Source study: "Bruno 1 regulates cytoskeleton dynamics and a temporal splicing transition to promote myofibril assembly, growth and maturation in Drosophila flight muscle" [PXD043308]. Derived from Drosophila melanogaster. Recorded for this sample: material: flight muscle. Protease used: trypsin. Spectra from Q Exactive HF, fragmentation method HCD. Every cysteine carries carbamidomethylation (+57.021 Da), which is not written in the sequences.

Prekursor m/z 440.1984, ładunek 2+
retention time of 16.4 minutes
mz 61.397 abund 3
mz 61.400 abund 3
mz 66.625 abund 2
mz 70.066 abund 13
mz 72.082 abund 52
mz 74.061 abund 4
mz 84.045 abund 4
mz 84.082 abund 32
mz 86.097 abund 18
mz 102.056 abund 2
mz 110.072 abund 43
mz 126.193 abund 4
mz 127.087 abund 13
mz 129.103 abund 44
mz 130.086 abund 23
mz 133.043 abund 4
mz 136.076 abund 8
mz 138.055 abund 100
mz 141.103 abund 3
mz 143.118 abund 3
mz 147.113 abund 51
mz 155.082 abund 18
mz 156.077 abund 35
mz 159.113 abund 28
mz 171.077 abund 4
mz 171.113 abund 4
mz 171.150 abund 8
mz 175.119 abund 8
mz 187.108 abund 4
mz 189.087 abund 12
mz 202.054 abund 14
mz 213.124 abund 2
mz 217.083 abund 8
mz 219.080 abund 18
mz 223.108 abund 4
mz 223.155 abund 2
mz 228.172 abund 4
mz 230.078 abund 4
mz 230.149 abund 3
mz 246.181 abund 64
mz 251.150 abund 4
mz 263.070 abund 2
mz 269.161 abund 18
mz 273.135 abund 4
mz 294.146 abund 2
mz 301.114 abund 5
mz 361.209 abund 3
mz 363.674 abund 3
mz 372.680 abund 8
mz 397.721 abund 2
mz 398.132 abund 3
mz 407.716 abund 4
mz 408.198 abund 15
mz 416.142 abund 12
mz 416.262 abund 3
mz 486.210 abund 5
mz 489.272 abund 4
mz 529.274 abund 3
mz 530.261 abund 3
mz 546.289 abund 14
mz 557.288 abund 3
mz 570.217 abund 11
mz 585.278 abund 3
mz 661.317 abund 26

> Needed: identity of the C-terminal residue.
Lysine [K].

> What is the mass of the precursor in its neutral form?
878.382 Da, found by subtracting 1.00728 from the m/z and multiplying the difference by 2.

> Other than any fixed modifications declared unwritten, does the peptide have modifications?
Yes. Present: oxidation on M2.

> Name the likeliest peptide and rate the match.
AM(ox)DGGADVK
Confidence: 0.99

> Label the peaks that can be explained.
147.113: y1, 246.181: y2, 361.209: y3, 489.272: y5, 546.289: y6, 661.317: y7, 219.080: b2, 129.103: y1-18, 130.086: y1-17, 228.172: y2-18, 155.082: b2-64, 570.217: b7-64, 408.198: precursor-64^2, 230.078: internal DGG, 301.114: internal DGGA, 72.082: Imm-V, 84.082: Imm-K-17

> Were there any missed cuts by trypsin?
Missed sites: 0.